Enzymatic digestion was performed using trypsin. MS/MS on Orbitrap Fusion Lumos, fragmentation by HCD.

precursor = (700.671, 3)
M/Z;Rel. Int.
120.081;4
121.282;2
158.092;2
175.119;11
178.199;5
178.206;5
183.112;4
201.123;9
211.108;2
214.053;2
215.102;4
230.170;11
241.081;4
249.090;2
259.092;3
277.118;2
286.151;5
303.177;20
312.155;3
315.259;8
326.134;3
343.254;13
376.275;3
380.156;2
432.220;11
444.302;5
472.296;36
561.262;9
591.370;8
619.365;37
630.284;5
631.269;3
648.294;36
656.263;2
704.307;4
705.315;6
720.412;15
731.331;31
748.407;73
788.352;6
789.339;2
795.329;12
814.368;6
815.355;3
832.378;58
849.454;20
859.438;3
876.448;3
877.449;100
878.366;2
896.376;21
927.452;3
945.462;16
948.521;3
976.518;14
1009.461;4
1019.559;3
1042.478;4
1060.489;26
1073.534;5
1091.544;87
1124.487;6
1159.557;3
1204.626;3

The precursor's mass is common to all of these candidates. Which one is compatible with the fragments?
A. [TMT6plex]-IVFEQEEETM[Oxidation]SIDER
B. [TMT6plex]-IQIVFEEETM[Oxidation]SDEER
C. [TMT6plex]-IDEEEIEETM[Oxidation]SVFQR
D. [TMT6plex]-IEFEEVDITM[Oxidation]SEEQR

(D)
How many b and y ions match? 2 for A, 3 for B, 3 for C and 17 for D.

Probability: 0.99
Identified fragments: F immonium (120.08) | y1-NH3 (158.09) | y1 (175.12) | int. VD (215.10) | cleaved tag (230.17) | int. EE-H2O (241.08) | int. TM[Oxidation] (249.09) | int. EE (259.09) | int. EF (277.12) | y2-NH3 (286.15) | y2 (303.18) | a1 (315.26) | b1 (343.25) | y3 (432.22) | a2 (444.30) | b2 (472.30) | y4 (561.26) | a3 (591.37) | b3 (619.37) | y5-H2O (630.28) | y5-NH3 (631.27) | y5 (648.29) | a4 (720.41) | y6-CH4SO (731.33) | b4 (748.41) | y6 (795.33) | y7-CH4SO (832.38) | a5 (849.45) | b5-H2O (859.44) | b5 (877.45) | y7-H2O (878.37) | y7 (896.38) | y8-CH4SO (945.46) | a6 (948.52) | b6 (976.52) | y8 (1009.46) | y9-CH4SO (1060.49) | b7-H2O (1073.53) | b7 (1091.54) | y9 (1124.49) | y10-CH4SO (1159.56) | b8 (1204.63)